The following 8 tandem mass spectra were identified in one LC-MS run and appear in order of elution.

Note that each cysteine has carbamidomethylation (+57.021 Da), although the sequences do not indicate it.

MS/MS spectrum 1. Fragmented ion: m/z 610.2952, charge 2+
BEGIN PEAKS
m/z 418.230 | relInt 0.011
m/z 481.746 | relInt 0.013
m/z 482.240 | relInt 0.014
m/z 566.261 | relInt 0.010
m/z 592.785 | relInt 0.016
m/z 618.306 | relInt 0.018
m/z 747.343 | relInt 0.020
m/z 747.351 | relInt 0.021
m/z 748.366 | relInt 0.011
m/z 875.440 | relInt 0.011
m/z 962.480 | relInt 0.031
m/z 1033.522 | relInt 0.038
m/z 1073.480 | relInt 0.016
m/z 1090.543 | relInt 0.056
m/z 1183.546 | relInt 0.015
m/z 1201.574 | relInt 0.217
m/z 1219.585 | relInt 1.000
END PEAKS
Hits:
- EGASKEEAEAAK 90%
Theoretical neutral mass: 1218.5728 Da
Mass error: +2.5 ppm
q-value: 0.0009
Peak labels: 418.23 [y4], 618.31 [y6], 747.35 [y7], 875.44 [y8], 962.48 [y9], 481.75 [y9++], 1033.52 [y10], 1090.54 [y11], 1073.48 [b11], 1219.59 [precursor]

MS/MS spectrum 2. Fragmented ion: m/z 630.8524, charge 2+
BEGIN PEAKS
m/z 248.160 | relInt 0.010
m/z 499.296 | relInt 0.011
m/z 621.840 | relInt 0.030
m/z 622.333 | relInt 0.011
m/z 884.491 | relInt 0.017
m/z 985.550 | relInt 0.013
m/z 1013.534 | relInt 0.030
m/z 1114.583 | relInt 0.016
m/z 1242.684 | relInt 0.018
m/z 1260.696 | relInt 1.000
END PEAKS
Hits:
- ASAIRLNSAETK 90%
Theoretical neutral mass: 1259.6834 Da
Mass error: +5.5 ppm
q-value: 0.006
Peak labels: 248.16 [y2], 499.30 [b5], 884.49 [b9], 1013.53 [b10], 1114.58 [b11], 621.84 [precursor-H2O++], 622.33 [precursor-NH3++]

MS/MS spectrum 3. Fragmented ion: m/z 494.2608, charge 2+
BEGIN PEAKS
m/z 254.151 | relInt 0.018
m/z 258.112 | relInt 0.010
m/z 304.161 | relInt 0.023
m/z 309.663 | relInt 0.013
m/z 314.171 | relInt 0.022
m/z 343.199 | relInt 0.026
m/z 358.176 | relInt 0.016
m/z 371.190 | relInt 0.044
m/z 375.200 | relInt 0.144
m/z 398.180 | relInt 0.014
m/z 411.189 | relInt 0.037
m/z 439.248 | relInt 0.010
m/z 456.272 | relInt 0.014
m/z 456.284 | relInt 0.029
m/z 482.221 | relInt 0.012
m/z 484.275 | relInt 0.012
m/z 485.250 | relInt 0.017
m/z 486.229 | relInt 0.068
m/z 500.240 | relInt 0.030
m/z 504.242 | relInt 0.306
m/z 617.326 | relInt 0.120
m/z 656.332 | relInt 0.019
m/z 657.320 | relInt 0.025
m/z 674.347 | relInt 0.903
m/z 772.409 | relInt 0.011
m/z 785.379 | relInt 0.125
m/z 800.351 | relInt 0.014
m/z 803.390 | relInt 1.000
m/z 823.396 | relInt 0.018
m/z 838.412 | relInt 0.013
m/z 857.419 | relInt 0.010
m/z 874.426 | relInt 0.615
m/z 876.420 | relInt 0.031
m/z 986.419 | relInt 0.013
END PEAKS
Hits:
- LAEGIEAER 99%
Theoretical neutral mass: 986.5033 Da
Mass error: +3.8 ppm
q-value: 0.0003
Peak labels: 304.16 [y2], 375.20 [y3], 504.24 [y4], 617.33 [y5], 674.35 [y6], 803.39 [y7], 874.43 [y8], 314.17 [b3], 371.19 [b4], 484.28 [b5], 358.18 [y3-NH3], 486.23 [y4-H2O], 656.33 [y6-H2O], 657.32 [y6-NH3], 785.38 [y7-H2O], 343.20 [a4], 456.28 [a5], 485.25 [precursor-H2O++]

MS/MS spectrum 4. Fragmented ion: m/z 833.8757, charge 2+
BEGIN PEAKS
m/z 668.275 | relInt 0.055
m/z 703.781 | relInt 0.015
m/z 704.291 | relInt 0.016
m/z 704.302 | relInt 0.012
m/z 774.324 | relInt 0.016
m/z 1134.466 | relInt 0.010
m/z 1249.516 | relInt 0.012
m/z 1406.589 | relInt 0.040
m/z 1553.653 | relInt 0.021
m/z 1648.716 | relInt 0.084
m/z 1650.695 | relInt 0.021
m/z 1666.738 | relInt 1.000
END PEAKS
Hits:
- LFASNCSICHGSDAK 90%
Theoretical neutral mass: 1665.7239 Da
Mass error: +7.7 ppm
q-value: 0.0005
Peak labels: 774.32 [y7], 1134.47 [y10], 668.28 [y12++], 1406.59 [y13], 703.78 [y13++], 1553.65 [y14], 1666.74 [precursor]

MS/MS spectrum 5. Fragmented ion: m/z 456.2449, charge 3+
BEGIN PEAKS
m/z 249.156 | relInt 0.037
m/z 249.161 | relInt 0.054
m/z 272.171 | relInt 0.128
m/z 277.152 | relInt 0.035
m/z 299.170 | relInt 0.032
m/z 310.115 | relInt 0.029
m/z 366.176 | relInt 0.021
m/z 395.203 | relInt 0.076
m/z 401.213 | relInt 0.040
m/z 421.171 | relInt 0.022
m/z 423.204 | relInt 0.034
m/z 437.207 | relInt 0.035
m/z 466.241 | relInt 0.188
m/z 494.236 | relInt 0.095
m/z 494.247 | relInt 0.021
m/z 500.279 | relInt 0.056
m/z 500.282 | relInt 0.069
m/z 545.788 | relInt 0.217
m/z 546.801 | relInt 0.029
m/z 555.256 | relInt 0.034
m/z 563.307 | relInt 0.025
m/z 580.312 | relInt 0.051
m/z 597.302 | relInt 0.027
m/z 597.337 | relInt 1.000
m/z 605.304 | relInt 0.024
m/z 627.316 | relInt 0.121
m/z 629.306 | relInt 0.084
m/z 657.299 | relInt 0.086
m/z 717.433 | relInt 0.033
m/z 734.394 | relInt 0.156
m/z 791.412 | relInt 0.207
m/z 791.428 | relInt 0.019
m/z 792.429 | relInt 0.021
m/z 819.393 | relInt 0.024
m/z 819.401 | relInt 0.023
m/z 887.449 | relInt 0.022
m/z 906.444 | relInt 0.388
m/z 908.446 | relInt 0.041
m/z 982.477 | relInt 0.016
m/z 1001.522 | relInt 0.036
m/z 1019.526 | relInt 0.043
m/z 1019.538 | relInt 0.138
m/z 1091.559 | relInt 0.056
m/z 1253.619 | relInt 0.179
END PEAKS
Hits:
- IYAIDGHPVEPR 99%
Theoretical neutral mass: 1365.7041 Da
Mass error: +6.4 ppm
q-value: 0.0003
Peak labels: 272.17 [y2], 401.21 [y3], 500.28 [y4], 597.34 [y5], 299.17 [y5++], 734.39 [y6], 791.41 [y7], 906.44 [y8], 1019.53 [y9], 545.79 [y10++], 1253.62 [y11], 627.32 [y11++], 277.15 [b2], 580.31 [y5-NH3], 1001.52 [y9-H2O], 249.16 [a2], 310.12 [internal DGH]

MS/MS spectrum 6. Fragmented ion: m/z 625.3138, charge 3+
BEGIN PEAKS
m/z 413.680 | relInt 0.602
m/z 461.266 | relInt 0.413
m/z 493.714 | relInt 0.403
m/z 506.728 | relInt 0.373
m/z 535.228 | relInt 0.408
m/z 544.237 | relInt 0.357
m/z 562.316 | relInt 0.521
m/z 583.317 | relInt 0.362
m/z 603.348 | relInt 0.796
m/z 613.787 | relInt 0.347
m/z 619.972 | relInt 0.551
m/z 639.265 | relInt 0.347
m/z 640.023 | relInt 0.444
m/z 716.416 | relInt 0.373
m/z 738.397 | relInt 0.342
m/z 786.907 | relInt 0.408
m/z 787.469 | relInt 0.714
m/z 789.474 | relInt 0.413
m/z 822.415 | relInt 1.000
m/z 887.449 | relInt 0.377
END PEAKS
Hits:
- TEAMQHQFNALAASLNK 90%
Theoretical neutral mass: 1872.9152 Da
Mass error: +2.3 ppm
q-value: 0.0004
Peak labels: 461.27 [y4], 603.35 [y6], 716.42 [y7], 787.47 [y8], 786.91 [y14++], 822.42 [y15++], 413.68 [b7++], 544.24 [b9++], 535.23 [b9-H2O++]

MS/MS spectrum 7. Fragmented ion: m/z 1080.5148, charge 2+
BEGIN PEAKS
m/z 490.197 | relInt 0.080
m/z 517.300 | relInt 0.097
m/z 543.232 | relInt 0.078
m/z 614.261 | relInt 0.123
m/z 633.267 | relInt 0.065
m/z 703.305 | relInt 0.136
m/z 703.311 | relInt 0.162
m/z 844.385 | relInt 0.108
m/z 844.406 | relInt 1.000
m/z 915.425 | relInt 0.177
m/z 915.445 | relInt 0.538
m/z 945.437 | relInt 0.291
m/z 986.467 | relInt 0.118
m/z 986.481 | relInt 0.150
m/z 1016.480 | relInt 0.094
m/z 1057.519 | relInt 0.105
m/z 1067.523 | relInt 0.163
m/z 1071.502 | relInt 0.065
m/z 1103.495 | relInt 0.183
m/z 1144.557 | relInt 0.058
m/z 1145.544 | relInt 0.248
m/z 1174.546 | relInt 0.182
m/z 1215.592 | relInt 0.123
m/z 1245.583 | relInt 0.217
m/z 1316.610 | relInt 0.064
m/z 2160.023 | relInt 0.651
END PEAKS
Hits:
- AATMDAAAELASAAAPDDALDAK 90%
Theoretical neutral mass: 2159.0052 Da
Mass error: +4.5 ppm
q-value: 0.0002
Peak labels: 517.30 [y5], 844.41 [y8], 915.45 [y9], 986.48 [y10], 1057.52 [y11], 1144.56 [y12], 1215.59 [y13], 490.20 [b5], 703.31 [b8], 945.44 [b10], 1016.48 [b11], 1174.55 [b13], 1245.58 [b14], 1316.61 [b15], 614.26 [b7-H2O], 1071.50 [precursor-H2O++], 2160.02 [precursor]

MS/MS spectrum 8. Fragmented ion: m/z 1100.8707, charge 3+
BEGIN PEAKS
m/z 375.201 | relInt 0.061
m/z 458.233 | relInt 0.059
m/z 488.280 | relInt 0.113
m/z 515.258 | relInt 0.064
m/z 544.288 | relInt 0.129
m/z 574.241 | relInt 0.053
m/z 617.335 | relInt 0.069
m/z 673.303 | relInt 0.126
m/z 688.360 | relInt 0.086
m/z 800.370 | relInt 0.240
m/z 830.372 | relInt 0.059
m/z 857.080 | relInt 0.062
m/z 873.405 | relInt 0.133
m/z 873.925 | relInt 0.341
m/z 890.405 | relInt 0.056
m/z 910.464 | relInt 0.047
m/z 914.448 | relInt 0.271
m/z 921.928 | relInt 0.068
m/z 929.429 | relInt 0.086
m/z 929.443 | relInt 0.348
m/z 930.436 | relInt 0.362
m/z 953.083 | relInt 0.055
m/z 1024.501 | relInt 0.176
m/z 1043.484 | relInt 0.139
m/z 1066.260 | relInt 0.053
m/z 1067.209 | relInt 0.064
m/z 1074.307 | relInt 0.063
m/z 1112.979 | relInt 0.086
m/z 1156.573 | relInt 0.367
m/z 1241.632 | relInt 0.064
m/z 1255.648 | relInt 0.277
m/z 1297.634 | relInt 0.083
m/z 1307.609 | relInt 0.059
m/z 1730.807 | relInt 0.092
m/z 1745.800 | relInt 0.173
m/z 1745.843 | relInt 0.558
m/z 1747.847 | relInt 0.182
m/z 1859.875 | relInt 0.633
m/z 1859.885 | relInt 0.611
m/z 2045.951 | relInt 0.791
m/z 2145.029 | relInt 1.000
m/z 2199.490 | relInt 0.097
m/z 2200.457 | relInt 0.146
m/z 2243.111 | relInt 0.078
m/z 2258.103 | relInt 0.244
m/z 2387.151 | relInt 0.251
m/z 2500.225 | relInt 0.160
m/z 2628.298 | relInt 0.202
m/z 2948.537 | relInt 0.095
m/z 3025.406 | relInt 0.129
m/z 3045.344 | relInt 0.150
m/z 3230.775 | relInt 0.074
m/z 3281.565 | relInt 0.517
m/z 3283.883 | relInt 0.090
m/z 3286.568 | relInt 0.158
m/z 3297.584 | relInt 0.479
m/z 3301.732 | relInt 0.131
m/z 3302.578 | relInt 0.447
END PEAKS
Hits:
- SEEIDVQLEIVWNPVDSTSSQQQAELNNK 90%
Theoretical neutral mass: 3299.5794 Da
Mass error: +3.3 ppm
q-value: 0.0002
Peak labels: 375.20 [y3], 488.28 [y4], 617.34 [y5], 688.36 [y6], 1745.84 [y16], 873.41 [y16++], 1859.88 [y17], 930.44 [y17++], 2045.95 [y18], 2145.03 [y19], 2258.10 [y20], 2387.15 [y21], 2500.23 [y22], 2628.30 [y23], 574.24 [b5], 673.30 [b6], 914.45 [b8], 1043.48 [b9], 1156.57 [b10], 1255.65 [b11], 921.93 [y17-NH3++], 1241.63 [y22-H2O++]

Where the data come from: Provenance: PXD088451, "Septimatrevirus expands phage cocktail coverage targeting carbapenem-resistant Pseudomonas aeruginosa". The protein sample was treated with trypsin for digestion. The instrument used was timsTOF HT.